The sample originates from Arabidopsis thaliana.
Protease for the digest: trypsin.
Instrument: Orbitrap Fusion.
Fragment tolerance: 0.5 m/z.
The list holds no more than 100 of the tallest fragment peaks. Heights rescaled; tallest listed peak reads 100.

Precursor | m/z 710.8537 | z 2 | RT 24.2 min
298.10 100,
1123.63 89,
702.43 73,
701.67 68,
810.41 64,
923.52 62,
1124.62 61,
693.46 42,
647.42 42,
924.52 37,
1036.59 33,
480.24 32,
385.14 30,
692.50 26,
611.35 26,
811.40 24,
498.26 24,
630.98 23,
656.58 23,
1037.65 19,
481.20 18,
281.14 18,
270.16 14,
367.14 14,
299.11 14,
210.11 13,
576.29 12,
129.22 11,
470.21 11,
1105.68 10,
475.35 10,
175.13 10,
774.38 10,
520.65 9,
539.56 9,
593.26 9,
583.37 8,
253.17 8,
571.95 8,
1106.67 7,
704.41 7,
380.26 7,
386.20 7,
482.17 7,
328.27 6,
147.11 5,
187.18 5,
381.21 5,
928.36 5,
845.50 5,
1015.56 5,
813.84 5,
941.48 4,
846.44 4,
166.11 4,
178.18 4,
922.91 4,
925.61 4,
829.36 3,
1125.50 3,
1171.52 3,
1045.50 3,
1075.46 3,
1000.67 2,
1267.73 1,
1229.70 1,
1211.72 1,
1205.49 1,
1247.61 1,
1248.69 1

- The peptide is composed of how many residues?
  Its length is 13 residues.

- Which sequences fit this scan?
  1) C[+57.0215]HSIIYATGATAR [99%]

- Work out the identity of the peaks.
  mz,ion
175.13,y1
475.35,y5
576.29,y6
647.42,y7
810.41,y8
923.52,y9
1036.59,y10
1123.63,y11
630.98,y12(2+)
298.10,b2
385.14,b3
498.26,b4
611.35,b5
774.38,b6
845.50,b7
1105.68,y11-18
281.14,b2-17
367.14,b3-18
480.24,b4-18
593.26,b5-18
928.36,b8-18
270.16,a2
470.21,a4
583.37,a5
701.67,precursor-18(2+)
386.20,b3 13C
811.40,y8 13C
924.52,y9 13C
1037.65,y10 13C
1124.62,y11 13C